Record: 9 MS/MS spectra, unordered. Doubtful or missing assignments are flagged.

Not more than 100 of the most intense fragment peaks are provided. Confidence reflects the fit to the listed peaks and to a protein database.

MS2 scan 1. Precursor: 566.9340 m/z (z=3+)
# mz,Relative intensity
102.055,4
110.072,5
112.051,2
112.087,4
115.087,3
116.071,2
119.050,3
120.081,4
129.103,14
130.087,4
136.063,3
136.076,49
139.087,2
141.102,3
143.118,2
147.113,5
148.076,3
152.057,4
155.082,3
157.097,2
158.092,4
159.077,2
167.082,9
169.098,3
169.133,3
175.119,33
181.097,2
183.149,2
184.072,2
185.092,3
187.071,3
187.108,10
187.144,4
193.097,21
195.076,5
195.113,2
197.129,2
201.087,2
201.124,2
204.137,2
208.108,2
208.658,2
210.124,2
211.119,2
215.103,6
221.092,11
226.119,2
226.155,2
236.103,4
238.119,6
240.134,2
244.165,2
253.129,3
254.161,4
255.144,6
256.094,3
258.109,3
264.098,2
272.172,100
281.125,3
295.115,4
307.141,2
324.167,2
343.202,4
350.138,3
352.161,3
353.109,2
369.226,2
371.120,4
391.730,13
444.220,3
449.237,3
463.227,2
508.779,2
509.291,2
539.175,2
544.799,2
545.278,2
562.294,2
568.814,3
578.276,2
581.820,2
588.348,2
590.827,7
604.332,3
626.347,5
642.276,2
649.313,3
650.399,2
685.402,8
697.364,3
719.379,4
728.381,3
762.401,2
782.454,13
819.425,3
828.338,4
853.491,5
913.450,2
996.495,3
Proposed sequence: YGEAPVRTS(ph)LTGPDR - low, 60%; or YGEAPVRTSLT(ph)GPDR - very low, 20%; or YGEAPVRT(ph)SLTGPDR - very low, 15%
Assignments for the leading candidate: 136.076 is imm. Y; 175.119 is y1; 193.097 is a2; 221.092 is b2; 590.827 is y11-98^2; 626.347 is y12-98^2; 719.379 is y14-98^2; 112.087 is imm. R-17; 158.092 is y1-17; 102.055 is imm. E; 350.138 is b3; 258.109 is int. GEA; 444.220 is y4

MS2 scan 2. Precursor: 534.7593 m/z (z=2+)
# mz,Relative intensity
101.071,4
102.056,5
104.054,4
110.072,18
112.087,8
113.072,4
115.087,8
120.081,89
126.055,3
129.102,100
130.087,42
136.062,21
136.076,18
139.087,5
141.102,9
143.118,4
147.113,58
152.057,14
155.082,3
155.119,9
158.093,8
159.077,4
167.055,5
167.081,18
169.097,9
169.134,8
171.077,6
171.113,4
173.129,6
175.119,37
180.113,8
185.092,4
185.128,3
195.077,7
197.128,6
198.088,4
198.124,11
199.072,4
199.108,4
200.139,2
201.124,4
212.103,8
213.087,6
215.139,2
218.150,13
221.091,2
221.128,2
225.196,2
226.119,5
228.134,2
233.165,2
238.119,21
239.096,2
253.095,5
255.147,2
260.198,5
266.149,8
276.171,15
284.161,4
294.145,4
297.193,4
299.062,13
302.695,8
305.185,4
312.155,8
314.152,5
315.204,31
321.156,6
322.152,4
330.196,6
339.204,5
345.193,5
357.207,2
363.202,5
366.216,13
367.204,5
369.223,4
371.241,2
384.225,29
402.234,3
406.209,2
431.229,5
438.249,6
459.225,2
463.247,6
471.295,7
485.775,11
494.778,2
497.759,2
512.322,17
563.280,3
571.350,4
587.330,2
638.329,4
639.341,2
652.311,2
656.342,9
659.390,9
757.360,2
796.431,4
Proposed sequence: (pyro)-QSLFKS(ph)PAK - high, 99%
Assignments: 129.102 is y1-18; 120.081 is imm. F; 147.113 is y1; 130.087 is y1-17; 315.204 is y3; 384.225 is y4-98; 512.322 is y5-98; 218.150 is y2; 485.775 is precursor-98^2; 656.342 is b6-98; 659.390 is y6-98; 312.155 is b3; 171.077 is a2; 330.196 is y6-98^2; 431.229 is a4; 284.161 is a3; 201.124 is y2-17; 297.193 is y3-18; 294.145 is b3-18; 101.071 is imm. Q; 199.072 is b2; 459.225 is b4; 200.139 is y2-18; 757.360 is y6

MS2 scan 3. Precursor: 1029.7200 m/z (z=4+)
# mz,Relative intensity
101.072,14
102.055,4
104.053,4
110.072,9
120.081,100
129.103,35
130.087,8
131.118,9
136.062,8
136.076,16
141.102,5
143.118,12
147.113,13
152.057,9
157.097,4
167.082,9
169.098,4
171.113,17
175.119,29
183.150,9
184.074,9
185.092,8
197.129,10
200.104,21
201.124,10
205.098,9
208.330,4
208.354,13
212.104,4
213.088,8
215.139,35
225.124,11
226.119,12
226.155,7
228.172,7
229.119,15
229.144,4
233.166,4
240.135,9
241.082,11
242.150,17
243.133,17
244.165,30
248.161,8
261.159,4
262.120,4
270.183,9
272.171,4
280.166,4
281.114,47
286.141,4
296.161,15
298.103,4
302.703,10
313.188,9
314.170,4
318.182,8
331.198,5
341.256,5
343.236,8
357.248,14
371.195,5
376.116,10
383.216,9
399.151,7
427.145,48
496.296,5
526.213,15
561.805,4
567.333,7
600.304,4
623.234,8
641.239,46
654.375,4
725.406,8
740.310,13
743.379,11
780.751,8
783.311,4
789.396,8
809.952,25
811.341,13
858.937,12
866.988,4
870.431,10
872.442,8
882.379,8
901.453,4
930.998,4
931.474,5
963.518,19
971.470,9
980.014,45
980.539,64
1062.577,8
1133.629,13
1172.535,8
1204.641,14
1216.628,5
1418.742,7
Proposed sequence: EIAQPT(ph)GDKTAAQFSVS(ph)PSTFQSPISSSSFM(ox)ASALAHR - very low, 15%; or EIAQPTGDKT(ph)AAQFSVS(ph)PSTFQSPISSSSFM(ox)ASALAHR - very low, 10%; or EIAQPT(ph)GDKTAAQFSVSPSTFQS(ph)PISSSSFM(ox)ASALAHR - very low, 10%; or EIAQPTGDKT(ph)AAQFSVSPSTFQS(ph)PISSSSFM(ox)ASALAHR - very low, 5%
Assignments for the leading candidate: 120.081 is imm. F; 215.139 is a2; 175.119 is y1; 243.133 is b2; 296.161 is b3-18; 101.072 is imm. Q; 225.124 is b2-18; 313.188 is int. IAQ; 383.216 is y3; 110.072 is imm. H; 789.396 is y15^2; 872.442 is y8; 725.406 is y7; 567.333 is y5; 496.296 is y4; 104.053 is imm. M; 654.375 is y6; 286.141 is int. PST; 314.170 is b3; 102.055 is a1

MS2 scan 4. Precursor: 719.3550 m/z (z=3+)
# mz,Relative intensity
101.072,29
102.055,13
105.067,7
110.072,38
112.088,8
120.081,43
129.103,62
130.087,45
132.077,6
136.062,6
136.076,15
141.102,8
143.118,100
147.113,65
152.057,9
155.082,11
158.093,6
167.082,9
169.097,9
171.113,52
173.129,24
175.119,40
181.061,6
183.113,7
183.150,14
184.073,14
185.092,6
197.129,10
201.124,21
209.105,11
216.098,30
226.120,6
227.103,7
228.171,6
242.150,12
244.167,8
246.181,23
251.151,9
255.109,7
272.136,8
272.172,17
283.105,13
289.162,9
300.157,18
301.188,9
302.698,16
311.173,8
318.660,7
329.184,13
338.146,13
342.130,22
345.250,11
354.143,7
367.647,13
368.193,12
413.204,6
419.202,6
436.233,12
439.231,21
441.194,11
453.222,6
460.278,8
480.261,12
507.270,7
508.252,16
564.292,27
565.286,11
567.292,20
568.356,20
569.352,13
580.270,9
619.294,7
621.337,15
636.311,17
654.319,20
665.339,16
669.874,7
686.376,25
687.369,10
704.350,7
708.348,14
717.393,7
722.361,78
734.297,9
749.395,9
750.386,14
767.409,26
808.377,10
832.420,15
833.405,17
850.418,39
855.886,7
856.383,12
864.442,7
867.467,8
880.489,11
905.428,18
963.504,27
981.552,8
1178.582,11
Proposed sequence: LS(ph)GGAAQSLLSQLQGTGAFNR - medium, 70%; or LSGGAAQS(ph)LLSQLQGTGAFNR - very low, 20%; or LSGGAAQSLLS(ph)QLQGTGAFNR - very low, 10%
Assignments for the leading candidate: 722.361 is y7; 120.081 is imm. F; 175.119 is y1; 850.418 is y8; 216.098 is int. GTG; 101.072 is imm. Q; 564.292 is y5; 963.504 is y9; 767.409 is b9-98; 439.231 is b6-98; 567.292 is b7-98; 654.319 is b8-98; 665.339 is y6; 832.420 is y8-18; 329.184 is int. QSL; 368.193 is b5-98; 436.233 is y3; 1178.582 is y11; 880.489 is b10-98; 734.297 is b8-18; 289.162 is y2; 272.136 is y2-17; 311.173 is int. QSL-18; 112.088 is imm. R-17; 507.270 is y4; 704.350 is y7-18; 183.113 is b2-98; 158.093 is y1-17; 419.202 is y3-17

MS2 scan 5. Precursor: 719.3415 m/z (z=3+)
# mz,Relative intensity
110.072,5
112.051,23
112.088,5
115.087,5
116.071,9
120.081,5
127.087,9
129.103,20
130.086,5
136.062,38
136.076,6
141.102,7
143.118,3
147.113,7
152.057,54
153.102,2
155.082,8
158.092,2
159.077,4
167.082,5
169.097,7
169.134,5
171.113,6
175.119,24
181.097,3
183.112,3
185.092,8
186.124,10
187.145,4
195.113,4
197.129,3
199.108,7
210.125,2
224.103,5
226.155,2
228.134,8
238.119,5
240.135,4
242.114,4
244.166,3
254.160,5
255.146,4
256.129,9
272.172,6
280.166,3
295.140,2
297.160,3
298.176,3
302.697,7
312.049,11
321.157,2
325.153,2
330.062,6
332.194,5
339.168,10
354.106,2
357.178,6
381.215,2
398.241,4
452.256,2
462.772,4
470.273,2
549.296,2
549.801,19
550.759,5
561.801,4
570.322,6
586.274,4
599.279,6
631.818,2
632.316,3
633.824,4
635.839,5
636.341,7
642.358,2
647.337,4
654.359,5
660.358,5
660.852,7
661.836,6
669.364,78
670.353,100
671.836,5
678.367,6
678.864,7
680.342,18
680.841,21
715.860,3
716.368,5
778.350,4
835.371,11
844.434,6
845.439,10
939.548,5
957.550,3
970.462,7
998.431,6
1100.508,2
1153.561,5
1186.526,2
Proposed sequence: S(ph)SVTISAAPPSHNANGGPVGGAK - medium, 70%; or SS(ph)VTISAAPPSHNANGGPVGGAK - very low, 15%
Assignments for the leading candidate: 680.841 is y15^2+i; 129.103 is y1-18; 680.342 is y15^2; 256.129 is b3-98; 147.113 is y1; 357.178 is b4-98; 332.194 is y4; 716.368 is y16^2+i; 130.086 is y1-17; 110.072 is imm. H; 671.836 is y15-17^2; 715.860 is y16^2; 631.818 is y14^2; 642.358 is y8; 354.106 is b3

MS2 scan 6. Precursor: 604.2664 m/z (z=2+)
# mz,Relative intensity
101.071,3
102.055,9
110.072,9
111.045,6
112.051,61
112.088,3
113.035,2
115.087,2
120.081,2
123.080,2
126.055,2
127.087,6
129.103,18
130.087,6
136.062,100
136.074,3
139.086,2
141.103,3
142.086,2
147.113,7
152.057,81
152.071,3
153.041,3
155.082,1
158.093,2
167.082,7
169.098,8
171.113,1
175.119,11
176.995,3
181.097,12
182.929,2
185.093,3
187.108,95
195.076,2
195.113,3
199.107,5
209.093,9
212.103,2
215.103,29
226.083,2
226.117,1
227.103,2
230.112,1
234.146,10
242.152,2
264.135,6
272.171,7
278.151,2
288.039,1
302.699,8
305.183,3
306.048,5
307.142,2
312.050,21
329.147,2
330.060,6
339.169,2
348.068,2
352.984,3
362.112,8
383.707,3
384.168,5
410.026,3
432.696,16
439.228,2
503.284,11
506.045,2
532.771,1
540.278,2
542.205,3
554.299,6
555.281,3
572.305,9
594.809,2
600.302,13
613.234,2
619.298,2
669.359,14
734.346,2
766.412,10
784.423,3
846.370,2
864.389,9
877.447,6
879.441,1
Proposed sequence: DVEPPS(ph)PTASK - high, 99%
Assignments: 187.108 is a2; 215.103 is b2; 129.103 is y1-18; 432.696 is y8^2; 669.359 is y7-98; 503.284 is y5; 234.146 is y2; 766.412 is y8-98; 102.055 is imm. E; 572.305 is y6-98; 864.389 is y8; 362.112 is int. PPS(ph); 147.113 is y1; 130.087 is y1-17; 384.168 is y7^2; 555.281 is precursor-98^2; 383.707 is y8-98^2; 305.183 is y3; 846.370 is y8-18

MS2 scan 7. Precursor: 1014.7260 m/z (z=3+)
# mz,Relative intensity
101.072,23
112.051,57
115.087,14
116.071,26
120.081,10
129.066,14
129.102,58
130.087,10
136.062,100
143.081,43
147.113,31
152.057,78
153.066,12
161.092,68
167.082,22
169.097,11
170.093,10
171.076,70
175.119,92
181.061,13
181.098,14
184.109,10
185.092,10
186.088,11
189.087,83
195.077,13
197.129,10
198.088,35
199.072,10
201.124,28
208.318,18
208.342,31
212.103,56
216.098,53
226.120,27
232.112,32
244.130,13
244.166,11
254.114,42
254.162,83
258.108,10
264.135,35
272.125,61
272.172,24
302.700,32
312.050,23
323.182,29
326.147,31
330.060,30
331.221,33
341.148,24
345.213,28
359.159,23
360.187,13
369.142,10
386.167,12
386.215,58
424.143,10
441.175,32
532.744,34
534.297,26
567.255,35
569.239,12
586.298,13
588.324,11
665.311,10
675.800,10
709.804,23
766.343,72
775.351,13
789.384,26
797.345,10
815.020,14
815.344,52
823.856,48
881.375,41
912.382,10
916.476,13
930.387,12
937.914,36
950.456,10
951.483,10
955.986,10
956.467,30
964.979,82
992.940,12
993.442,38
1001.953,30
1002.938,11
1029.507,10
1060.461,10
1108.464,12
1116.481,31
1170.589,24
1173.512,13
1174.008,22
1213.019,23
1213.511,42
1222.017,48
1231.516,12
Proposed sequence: TST(ph)NPNNDQLDDLSTDS(ph)SEEMGAERR - very low, 20%; or TS(ph)TNPNNDQLDDLSTDS(ph)SEEMGAERR - very low, 15%; or TSTNPNNDQLDDLS(ph)TDS(ph)SEEMGAERR - very low, 15%; or TST(ph)NPNNDQLDDLSTDSS(ph)EEMGAERR - very low, 5%
Assignments for the leading candidate: 175.119 is y1; 189.087 is b2; 171.076 is b2-18; 161.092 is a2; 272.125 is b3-98; 815.344 is y14-18^2; 567.255 is y10-98^2; 532.744 is y9^2; 331.221 is y2; 441.175 is int. PNND; 326.147 is int. NPN; 101.072 is imm. Q; 360.187 is y6^2; 775.351 is y14-98^2; 386.167 is b4-98; 1231.516 is y21^2; 1108.464 is y19-18^2; 588.324 is y5; 258.108 is int. GAE

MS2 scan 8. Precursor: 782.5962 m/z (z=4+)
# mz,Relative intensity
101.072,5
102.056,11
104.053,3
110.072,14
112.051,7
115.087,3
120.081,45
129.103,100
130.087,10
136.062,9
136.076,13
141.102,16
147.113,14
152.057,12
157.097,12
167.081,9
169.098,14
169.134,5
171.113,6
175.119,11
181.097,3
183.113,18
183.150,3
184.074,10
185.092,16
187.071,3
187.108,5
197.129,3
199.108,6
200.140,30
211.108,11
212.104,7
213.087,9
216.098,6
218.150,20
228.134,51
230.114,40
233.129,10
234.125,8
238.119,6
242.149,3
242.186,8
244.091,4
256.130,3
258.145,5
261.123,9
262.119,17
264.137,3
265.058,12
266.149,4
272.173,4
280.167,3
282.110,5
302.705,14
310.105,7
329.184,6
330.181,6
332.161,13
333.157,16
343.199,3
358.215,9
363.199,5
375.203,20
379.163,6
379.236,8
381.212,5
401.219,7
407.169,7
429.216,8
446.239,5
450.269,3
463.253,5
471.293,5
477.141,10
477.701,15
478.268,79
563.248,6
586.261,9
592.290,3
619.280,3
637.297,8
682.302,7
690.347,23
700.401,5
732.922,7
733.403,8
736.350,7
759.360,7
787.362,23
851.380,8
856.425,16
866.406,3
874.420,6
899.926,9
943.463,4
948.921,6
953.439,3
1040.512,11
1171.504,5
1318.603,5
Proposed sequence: INFAKPPSASNT(ph)PGHDGAFPSPS(ph)PDPYAK - low, 45%; or INFAKPPS(ph)ASNTPGHDGAFPSPS(ph)PDPYAK - very low, 15%; or INFAKPPSAS(ph)NTPGHDGAFPSPS(ph)PDPYAK - very low, 10%; or INFAKPPSASNT(ph)PGHDGAFPS(ph)PSPDPYAK - very low, 5%
Assignments for the leading candidate: 129.103 is y1-18; 478.268 is y4; 228.134 is b2; 120.081 is imm. F; 200.140 is a2; 690.347 is y6; 375.203 is b3; 218.150 is y2; 856.425 is y8-98; 333.157 is int. NFA; 477.701 is y8^2; 110.072 is imm. H; 147.113 is y1; 136.076 is imm. Y; 332.161 is int. FPS; 1040.512 is y10-98; 211.108 is b2-17; 130.087 is y1-17; 477.141 is int. PS(ph)PD; 429.216 is b4-17; 759.360 is y7-98; 407.169 is int. PGHD; 238.119 is int. PSA-18; 446.239 is b4; 381.212 is y3; 244.091 is int. DGA; 256.130 is int. PSA

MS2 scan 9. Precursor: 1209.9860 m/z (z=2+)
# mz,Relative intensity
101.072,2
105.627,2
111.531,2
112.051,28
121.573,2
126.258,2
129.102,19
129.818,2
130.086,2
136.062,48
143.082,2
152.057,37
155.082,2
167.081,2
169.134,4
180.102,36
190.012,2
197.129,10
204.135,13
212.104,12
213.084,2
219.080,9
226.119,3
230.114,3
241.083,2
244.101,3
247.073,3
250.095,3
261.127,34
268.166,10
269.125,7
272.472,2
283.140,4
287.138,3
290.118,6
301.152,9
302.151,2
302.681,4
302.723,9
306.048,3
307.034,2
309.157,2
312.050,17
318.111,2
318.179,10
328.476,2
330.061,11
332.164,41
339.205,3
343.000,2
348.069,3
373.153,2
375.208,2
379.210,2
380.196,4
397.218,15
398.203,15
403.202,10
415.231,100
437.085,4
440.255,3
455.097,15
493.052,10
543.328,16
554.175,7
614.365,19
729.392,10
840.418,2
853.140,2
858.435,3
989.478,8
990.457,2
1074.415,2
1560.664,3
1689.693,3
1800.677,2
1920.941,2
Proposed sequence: LM(ox)AATQEES(ph)DEEMEDAKPNGK - fairly high, 95%; or LM(ox)AAT(ph)QEESDEEMEDAKPNGK - very low, 5%
Assignments for the leading candidate: 415.231 is y4; 332.164 is b3; 261.127 is b2; 614.365 is y6; 129.102 is y1-18; 543.328 is y5; 398.203 is y4-17; 397.218 is y4-18; 204.135 is y2; 212.104 is int. PN; 318.179 is y3; 729.392 is y7; 403.202 is b4; 268.166 is b3-64; 197.129 is b2-64; 219.080 is int. M(ox)A; 301.152 is y3-17; 989.478 is y9; 269.125 is int. PNG; 290.118 is int. M(ox)AA; 858.435 is y8; 230.114 is int. TQ; 1689.693 is y15-98; 1560.664 is y14-98; 440.255 is b5-64; 339.205 is b4-64; 101.072 is imm. Q; 130.086 is y1-17; 375.208 is a4; 840.418 is y8-18; 143.082 is int. AA

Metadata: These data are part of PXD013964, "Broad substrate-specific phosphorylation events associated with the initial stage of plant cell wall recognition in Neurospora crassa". Derived from Neurospora crassa. The study asks how Neurospora crassa changes protein phosphorylation in the first minutes after sensing plant cell wall-related sugars. Sucrose-grown wild-type mycelium was starved briefly, then shifted for 2 min to D-galacturonic acid plus L-rhamnose, D-glucose, D-xylose, cellobiose or glucomannodextrins, or kept for 1 h without carbon, with 4 biological replicates. Global proteome and IMAC-enriched phosphoproteome were measured label-free. The protease here was trypsin. Tandem mass spectra were obtained on Q Exactive.